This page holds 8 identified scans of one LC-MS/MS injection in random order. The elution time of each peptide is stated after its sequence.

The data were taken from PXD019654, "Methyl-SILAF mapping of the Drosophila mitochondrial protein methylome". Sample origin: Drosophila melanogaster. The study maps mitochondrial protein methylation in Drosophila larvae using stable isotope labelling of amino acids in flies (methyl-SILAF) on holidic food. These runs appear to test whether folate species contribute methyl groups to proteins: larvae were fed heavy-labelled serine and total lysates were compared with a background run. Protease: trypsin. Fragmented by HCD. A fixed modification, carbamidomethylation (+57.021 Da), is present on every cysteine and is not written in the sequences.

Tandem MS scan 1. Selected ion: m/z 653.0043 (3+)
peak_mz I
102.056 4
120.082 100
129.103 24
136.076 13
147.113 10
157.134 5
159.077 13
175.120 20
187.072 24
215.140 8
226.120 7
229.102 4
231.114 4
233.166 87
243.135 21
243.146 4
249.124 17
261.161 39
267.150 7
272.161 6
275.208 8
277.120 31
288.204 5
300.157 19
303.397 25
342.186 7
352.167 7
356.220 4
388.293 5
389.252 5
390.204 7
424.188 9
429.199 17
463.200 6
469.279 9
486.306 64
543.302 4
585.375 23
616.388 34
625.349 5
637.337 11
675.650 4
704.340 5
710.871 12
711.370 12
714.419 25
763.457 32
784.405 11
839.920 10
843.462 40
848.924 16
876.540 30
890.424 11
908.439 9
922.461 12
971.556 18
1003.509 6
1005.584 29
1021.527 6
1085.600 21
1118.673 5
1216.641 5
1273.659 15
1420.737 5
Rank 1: IFEFFGMNKEEVPTIR
Reliability: 0.99
Fragment ions: {"y1": 175.12, "y2": 288.20, "y3": 389.25, "y4": 486.31, "y5": 585.38, "y6": 714.42, "y7": 843.46, "y8": 971.56, "y9": 1085.60, "y9++": 543.30, "y10": 1216.64, "y11": 1273.66, "y11++": 637.34, "y12": 1420.74, "y12++": 710.87, "y13++": 784.41, "y14++": 848.92, "y15++": 922.46, "b2": 261.16, "b3": 390.20, "y4-NH3": 469.28, "y14-H2O++": 839.92, "a2": 233.17, "int TI": 215.14, "int NK": 243.15, "int FE-CO": 249.12, "int FE": 277.12, "int FFG": 352.17, "int FEF": 424.19, "imm(E)": 102.06, "imm(F)": 120.08, "y12++ 13C": 711.37}
Further peaks fit a co-eluting peptide: DALELFPMLKK, 2+, precursor 652.87. Ions: y1 147.11, b2 187.07, y2 275.21, b3 300.16, y3 388.29, b4 429.20, y5 616.39, y6 763.46, y7 876.54, y8 1005.58, y9 1118.67
RT (min): 129.6

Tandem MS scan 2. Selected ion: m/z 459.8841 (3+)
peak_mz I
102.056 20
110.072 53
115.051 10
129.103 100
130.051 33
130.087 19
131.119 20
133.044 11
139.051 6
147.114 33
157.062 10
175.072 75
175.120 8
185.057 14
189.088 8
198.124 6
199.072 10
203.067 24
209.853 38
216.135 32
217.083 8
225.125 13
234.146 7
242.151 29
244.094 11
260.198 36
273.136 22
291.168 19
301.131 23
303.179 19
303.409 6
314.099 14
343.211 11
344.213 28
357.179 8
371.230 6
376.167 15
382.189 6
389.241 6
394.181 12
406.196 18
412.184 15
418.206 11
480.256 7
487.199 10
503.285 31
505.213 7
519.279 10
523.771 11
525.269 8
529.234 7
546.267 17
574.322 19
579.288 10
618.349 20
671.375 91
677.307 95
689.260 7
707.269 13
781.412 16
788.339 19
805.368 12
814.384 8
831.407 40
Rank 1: DSESKCPANELK
Reliability: 0.99
Fragment ions: {"y1": 147.11, "y2": 260.20, "y3": 389.24, "y4": 503.29, "y5": 574.32, "y6": 671.38, "y7": 831.41, "y8++": 480.26, "y9++": 523.77, "b2": 203.07, "b6": 707.27, "y1-H2O": 129.10, "y1-NH3": 130.09, "y3-H2O": 371.23, "y7-NH3": 814.38, "y10-H2O++": 579.29, "b2-H2O": 185.06, "b3-H2O": 314.10, "b5-H2O": 529.23, "b6-H2O": 689.26, "a2": 175.07, "int NEL": 357.18, "int SKC": 376.17, "int PANE": 412.18, "int ESKC": 505.21, "int PANEL": 525.27, "imm(E)": 102.06, "imm(C(cam))": 133.04}
RT (min): 49.4

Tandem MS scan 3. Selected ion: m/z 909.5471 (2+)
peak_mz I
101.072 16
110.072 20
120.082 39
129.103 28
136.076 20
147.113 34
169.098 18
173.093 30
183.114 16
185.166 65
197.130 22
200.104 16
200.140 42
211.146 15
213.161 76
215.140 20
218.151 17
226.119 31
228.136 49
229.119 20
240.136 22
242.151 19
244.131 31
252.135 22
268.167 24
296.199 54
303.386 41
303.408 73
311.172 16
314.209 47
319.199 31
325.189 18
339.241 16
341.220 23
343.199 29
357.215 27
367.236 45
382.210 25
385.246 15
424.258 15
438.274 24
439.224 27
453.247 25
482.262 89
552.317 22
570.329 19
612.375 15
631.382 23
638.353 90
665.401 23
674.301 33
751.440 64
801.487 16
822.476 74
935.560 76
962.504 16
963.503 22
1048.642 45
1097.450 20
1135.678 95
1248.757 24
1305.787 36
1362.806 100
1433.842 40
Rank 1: VLTAAGGLSLLALGVYTAK
Reliability: 0.99
Fragment ions: {"y1": 147.11, "y2": 218.15, "y3": 319.20, "y4": 482.26, "y6": 638.35, "y7": 751.44, "y8": 822.48, "y9": 935.56, "y10": 1048.64, "y11": 1135.68, "y12": 1248.76, "y13": 1305.79, "y14": 1362.81, "y15": 1433.84, "b2": 213.16, "b3": 314.21, "b4": 385.25, "b7": 570.33, "y1-H2O": 129.10, "y2-H2O": 200.14, "b3-H2O": 296.20, "b4-H2O": 367.24, "b5-H2O": 438.27, "b7-H2O": 552.32, "b8-H2O": 665.40, "a2": 185.17, "int TA": 173.09, "int LT-H2O": 197.13, "int AAG": 200.10, "int LT": 215.14, "int TAA-H2O": 226.12, "int GGL": 228.14, "int ALG": 242.15, "int TAA": 244.13, "int ALGV": 341.22, "int LTAA": 357.22, "imm(Y)": 136.08}
RT (min): 140.2

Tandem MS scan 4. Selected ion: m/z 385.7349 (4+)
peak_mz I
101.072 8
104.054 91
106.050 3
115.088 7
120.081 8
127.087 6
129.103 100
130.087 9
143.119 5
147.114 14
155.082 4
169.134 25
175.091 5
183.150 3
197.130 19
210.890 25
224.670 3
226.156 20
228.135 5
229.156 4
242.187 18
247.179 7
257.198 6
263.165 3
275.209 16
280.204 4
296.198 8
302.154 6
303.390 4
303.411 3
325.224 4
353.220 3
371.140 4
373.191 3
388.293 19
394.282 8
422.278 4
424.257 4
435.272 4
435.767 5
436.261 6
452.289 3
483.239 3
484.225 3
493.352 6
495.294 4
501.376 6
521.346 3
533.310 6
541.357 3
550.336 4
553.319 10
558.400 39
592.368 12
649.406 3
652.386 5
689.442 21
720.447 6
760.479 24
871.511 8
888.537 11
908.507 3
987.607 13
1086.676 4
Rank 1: MPKPVVQAMGILKK
Reliability: 0.99
Fragment ions: {"y1": 147.11, "y2": 275.21, "y3": 388.29, "y4": 501.38, "y5": 558.40, "y6": 689.44, "y7": 760.48, "y8": 888.54, "y9": 987.61, "y10": 1086.68, "y11++": 592.37, "b5": 553.32, "b6": 652.39, "y1-H2O": 129.10, "y1-NH3": 130.09, "y2-H2O": 257.20, "y8-NH3": 871.51, "y8-NH3++": 436.26, "int PV-CO": 169.13, "int PV": 197.13, "int PK": 226.16, "int VQ": 228.14, "int LK": 242.19, "int PVV": 296.20, "int MGI": 302.15, "int KPV": 325.22, "int AMGI": 373.19, "int PKPV": 422.28, "int PVVQ": 424.26, "int PVVQA": 495.29, "int PKPVV": 521.35, "int PKPVVQ": 649.41, "imm(Q)": 101.07, "imm(M)": 104.05}
RT (min): 103.4

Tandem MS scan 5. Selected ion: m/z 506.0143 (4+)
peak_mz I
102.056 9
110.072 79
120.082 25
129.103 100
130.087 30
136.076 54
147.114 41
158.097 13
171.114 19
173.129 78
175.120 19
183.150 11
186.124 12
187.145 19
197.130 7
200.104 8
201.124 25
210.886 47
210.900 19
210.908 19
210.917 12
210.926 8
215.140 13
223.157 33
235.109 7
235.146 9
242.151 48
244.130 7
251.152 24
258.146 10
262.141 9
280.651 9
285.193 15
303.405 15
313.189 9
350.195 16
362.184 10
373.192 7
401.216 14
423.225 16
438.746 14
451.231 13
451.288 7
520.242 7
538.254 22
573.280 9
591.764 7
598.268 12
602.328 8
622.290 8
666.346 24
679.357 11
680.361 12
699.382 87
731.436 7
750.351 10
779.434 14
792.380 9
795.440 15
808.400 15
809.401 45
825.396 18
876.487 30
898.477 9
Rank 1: HIEAHKEHYPLKDFEK
Reliability: 0.99
Fragment ions: {"y1": 147.11, "y3": 423.23, "y4": 538.25, "y5": 666.35, "y6": 779.43, "y7": 876.49, "y7++": 438.75, "b2": 251.15, "b4": 451.23, "b9++": 573.28, "y1-H2O": 129.10, "y1-NH3": 130.09, "y2-H2O": 258.15, "y4-H2O": 520.24, "b3-H2O": 362.18, "a2": 223.16, "imm(E)": 102.06, "imm(H)": 110.07, "imm(F)": 120.08, "imm(Y)": 136.08}
RT (min): 60.2

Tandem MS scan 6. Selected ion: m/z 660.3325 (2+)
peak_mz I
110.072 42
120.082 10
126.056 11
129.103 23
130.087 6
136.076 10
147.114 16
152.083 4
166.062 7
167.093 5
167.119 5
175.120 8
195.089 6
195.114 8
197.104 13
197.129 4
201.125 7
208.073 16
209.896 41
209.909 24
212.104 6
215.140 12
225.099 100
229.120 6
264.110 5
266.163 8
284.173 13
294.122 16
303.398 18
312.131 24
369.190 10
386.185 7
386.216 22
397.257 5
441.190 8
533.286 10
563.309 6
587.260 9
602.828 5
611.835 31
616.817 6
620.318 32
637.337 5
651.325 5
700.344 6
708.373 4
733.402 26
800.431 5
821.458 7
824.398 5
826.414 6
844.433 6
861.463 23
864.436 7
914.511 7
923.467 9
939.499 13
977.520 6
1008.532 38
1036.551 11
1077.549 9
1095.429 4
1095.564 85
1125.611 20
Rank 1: SHSFQISFPGGR
Reliability: 0.99
Fragment ions: {"y1": 175.12, "y4": 386.22, "y5": 533.29, "y6": 620.32, "y7": 733.40, "y8": 861.46, "y9": 1008.53, "y10": 1095.56, "y11++": 616.82, "b2": 225.10, "b3": 312.13, "b5": 587.26, "b6": 700.34, "y4-NH3": 369.19, "y8-NH3": 844.43, "y10-H2O": 1077.55, "b3-H2O": 294.12, "b4-H2O": 441.19, "a2": 197.10, "prec-H2O++": 651.33, "int IS": 201.13, "int PGG": 212.10, "imm(H)": 110.07, "imm(F)": 120.08}
RT (min): 95.7

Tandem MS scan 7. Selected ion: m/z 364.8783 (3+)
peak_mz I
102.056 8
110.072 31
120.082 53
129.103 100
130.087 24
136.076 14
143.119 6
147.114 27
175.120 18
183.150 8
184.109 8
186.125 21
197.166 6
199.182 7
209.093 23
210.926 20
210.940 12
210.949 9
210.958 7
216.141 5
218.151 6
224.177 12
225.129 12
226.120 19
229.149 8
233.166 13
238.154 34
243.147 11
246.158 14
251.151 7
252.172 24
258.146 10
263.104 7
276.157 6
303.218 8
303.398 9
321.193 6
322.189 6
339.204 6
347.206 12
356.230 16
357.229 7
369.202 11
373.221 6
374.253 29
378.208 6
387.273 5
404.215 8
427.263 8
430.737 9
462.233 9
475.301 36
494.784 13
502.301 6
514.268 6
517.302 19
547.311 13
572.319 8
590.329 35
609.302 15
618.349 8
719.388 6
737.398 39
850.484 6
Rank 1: NKIFDTARK
Reliability: 0.99
Fragment ions: {"y1": 147.11, "y2": 303.22, "y3": 374.25, "y4": 475.30, "y4++": 238.15, "y5": 590.33, "y6": 737.40, "y6++": 369.20, "y7": 850.48, "b2": 243.15, "b3": 356.23, "y1-H2O": 129.10, "y1-NH3": 130.09, "y3-NH3": 357.23, "y4-H2O++": 229.15, "y5-H2O": 572.32, "y6-H2O": 719.39, "b2-NH3": 226.12, "b3-NH3": 339.20, "int FD": 263.10, "imm(F)": 120.08}
RT (min): 50.4

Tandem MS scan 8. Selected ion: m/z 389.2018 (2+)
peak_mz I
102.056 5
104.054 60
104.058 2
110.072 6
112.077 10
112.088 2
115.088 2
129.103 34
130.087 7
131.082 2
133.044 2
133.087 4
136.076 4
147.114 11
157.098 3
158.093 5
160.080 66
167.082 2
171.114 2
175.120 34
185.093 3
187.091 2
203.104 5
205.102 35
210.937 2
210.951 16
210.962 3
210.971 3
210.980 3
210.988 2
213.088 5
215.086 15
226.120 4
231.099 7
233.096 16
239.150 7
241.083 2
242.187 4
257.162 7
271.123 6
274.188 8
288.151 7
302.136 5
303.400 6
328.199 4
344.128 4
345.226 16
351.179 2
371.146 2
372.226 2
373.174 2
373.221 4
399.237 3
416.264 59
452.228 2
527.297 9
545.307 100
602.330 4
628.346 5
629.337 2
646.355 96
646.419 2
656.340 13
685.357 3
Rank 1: MTEAAVR
Reliability: 0.99
Fragment ions: {"y1": 175.12, "y2": 274.19, "y3": 345.23, "y4": 416.26, "y5": 545.31, "y6": 646.36, "b2": 233.10, "y1-NH3": 158.09, "y2-NH3": 257.16, "y3-NH3": 328.20, "y4-NH3": 399.24, "y5-H2O": 527.30, "y6-H2O": 628.35, "b2-H2O": 215.09, "b3-H2O": 344.13, "a2": 205.10, "int AV": 171.11, "int TE-CO": 203.10, "int TE-H2O": 213.09, "int TE": 231.10, "int TEA": 302.14, "int TEAA": 373.17, "imm(E)": 102.06, "imm(M)": 104.05, "imm(R-NH3)": 112.09}
RT (min): 43.6